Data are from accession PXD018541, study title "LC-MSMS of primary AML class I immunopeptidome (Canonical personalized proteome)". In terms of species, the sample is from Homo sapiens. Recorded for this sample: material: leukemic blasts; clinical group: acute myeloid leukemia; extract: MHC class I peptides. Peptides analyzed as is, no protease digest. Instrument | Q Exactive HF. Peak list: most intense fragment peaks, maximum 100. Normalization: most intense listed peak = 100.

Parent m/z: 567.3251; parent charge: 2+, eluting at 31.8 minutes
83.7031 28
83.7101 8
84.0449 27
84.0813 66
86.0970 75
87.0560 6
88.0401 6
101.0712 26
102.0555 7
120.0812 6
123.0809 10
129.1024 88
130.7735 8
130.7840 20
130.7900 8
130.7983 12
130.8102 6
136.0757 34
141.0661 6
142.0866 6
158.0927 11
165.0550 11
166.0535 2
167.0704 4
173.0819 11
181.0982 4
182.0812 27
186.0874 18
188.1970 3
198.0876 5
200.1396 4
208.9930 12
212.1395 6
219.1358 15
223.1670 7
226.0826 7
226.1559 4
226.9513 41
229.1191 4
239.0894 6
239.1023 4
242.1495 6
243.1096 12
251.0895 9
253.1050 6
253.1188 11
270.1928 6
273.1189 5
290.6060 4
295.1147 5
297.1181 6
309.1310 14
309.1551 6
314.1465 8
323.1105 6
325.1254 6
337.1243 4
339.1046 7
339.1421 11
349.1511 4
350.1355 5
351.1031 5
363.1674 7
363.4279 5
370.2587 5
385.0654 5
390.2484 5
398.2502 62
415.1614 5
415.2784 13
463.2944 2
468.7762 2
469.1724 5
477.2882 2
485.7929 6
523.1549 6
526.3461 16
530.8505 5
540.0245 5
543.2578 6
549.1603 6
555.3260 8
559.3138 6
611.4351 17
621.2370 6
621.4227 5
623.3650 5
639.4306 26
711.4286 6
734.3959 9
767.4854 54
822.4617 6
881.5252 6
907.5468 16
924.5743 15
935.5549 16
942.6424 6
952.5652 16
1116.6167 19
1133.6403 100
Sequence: RLQKIQNAY - very high
Bonds covered: 7 of 8 | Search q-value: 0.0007 | Protein: Inhibitor of growth protein 5 (ING5, Q8WYH8) | Protein's organism: Homo sapiens
Fragment assignments: 182.0812 -> y1; 253.1188 -> y2; 270.1928 -> b2; 398.2502 -> b3; 526.3461 -> b4; 639.4306 -> b5; 767.4854 -> b6; 881.5252 -> b7; 952.5652 -> b8; 349.1511 -> y3-H2O; 350.1355 -> y3-NH3; 621.4227 -> b5-H2O; 370.2587 -> a3; 611.4351 -> a5; 924.5743 -> a8; 1133.6403 -> precursor; 314.1465 -> internal QNA; 84.0449 -> imm Q-NH3; 84.0813 -> imm K-NH3; 86.0970 -> imm L/I; 87.0560 -> imm N; 101.0712 -> imm Q; 136.0757 -> imm Y